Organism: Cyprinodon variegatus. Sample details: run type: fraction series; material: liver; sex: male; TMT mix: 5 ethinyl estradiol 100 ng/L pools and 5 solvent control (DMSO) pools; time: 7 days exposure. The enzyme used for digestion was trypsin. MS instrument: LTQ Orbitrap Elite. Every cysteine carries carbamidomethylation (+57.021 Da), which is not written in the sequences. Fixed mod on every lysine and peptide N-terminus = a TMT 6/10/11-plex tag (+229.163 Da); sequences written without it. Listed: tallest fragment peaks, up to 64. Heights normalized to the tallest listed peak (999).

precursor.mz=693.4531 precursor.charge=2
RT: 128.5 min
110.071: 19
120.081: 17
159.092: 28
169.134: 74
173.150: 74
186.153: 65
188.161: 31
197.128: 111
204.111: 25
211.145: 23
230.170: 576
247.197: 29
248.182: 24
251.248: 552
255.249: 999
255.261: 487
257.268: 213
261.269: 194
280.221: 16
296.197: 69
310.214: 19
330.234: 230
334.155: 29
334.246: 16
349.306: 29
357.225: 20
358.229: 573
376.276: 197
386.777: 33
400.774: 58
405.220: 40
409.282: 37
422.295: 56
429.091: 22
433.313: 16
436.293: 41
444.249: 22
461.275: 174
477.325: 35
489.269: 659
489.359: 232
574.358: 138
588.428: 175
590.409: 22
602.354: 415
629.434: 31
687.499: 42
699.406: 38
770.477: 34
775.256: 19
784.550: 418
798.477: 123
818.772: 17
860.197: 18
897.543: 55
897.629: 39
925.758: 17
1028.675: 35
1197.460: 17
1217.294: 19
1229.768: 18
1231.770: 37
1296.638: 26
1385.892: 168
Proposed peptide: QMLPVVLK [very strong]
Explained intensity: 58%
Species: Cyprinodon variegatus
Ions assigned: internal PV-CO 169.134, internal PV 197.128, internal LP 211.145, intact tag 230.170, internal PVV 296.197, internal LPV 310.214, a1 330.234, b1 358.229, y1 376.276, internal LPVV 409.282, a2 461.275, b2 489.269, y2 489.359, a3 574.358, y3 588.428, b3 602.354, y4 687.499, b4 699.406, a5 770.477, y5 784.550, b5 798.477, b6 897.543, y6 897.629, y7 1028.675, p 1385.892